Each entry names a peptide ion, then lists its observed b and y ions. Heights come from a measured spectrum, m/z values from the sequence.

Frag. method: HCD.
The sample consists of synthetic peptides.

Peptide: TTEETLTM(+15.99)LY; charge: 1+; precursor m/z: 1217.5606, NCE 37
182.081 9 y1
203.103 100 b2
295.165 22 y2
332.145 51 b3
442.201 15 y3
461.188 84 b4
543.248 5 y4
562.235 41 b5
675.320 11 b6
776.367 8 b7

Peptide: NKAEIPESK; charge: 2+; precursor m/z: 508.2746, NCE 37
147.113 16 y1
234.145 57 y2
243.145 13 b2
314.182 10 b3
363.187 4 y3
443.225 7 b4
451.253 6 y8++
460.240 100 y4
556.309 7 b5
573.324 14 y5
653.362 1 b6
702.367 13 y6
773.404 31 y7
782.404 1 b7

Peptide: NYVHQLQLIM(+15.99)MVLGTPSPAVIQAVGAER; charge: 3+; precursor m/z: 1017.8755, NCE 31
175.119 5 y1
278.114 2 b2
304.162 3 y2
377.182 3 b3
432.220 14 y4
442.225 2 b7++
498.767 12 b8++
514.241 3 b4
531.289 5 y5
555.309 15 b9++
555.817 32 y11++
599.333 2 y12++
602.326 8 y6
628.826 79 b10++
642.299 6 b5
647.859 13 y13++
694.347 19 b11++
698.383 6 y14++
730.384 15 y7
743.881 8 b12++
755.383 10 b6
843.468 14 y8
879.458 3 b15++
883.442 18 b7
942.537 6 y9
996.526 20 b8
1013.574 3 y10
1109.610 23 b9
1110.627 35 y11
1197.659 12 y12
1256.646 12 b10
1294.711 100 y13
1387.686 8 b11
1395.759 6 y14
1452.781 29 y15
1486.755 8 b12
1565.865 14 y16
1599.839 5 b13

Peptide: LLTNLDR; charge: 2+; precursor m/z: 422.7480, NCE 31
175.119 26 y1
227.175 16 b2
290.146 3 y2
403.230 7 y3
517.273 18 y4
555.350 2 b5
618.321 100 y5
731.405 22 y6